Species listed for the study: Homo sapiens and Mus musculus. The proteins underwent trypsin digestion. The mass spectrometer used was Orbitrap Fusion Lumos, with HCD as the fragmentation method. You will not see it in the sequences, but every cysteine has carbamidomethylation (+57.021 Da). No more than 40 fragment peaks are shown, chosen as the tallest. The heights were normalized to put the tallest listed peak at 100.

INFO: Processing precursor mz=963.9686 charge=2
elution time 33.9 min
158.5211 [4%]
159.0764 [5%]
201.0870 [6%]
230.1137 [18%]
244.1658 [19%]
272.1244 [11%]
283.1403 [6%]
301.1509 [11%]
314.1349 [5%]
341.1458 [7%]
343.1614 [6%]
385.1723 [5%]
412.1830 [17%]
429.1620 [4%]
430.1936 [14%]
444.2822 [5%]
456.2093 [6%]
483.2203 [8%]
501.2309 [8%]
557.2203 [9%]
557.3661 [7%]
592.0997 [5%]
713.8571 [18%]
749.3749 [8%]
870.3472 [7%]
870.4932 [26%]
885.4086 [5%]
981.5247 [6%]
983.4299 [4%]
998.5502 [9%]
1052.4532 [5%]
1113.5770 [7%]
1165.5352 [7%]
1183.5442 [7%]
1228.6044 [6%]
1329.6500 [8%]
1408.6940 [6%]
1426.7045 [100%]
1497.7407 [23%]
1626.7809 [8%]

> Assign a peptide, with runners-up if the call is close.
SAAAEAPTDDQPTDLSLPK - secure

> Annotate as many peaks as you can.
b2	159.0764
internal AE	201.0870
b3	230.1137
y2	244.1658
internal AAE	272.1244
b4-H2O	283.1403
b4	301.1509
internal PTD	314.1349
internal DQP	341.1458
internal AAAE	343.1614
internal APTD	385.1723
b5-H2O	412.1830
internal PTDD	429.1620
b5	430.1936
y4	444.2822
b6-H2O	483.2203
b6	501.2309
internal PTDDQ	557.2203
y5	557.3661
y13^2	713.8571
y14^2	749.3749
y8	870.4932
y9-NH3	981.5247
y9	998.5502
y10	1113.5770
y11	1228.6044
y12	1329.6500
y13-H2O	1408.6940
y13	1426.7045
y14	1497.7407
y15	1626.7809

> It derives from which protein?
AT-rich interactive domain-containing protein 5B (ARID5B, Q14865, Homo sapiens), residues 894 to 912.